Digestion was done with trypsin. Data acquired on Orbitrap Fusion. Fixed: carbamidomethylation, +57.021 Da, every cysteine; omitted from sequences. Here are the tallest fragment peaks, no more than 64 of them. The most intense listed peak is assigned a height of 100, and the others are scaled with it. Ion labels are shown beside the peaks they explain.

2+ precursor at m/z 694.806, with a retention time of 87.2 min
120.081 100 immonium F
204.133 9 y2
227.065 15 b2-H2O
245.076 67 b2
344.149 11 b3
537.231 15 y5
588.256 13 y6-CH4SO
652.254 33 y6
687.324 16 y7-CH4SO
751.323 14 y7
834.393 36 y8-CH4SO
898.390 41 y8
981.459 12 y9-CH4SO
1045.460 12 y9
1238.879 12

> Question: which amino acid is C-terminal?
Lysine, written K.

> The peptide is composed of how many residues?
Peptide length = 12 residues.

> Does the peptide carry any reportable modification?
Yes; oxidation on M8.

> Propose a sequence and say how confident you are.
EDVFFVDM[Oxidation]ADGK (prob. 0.99)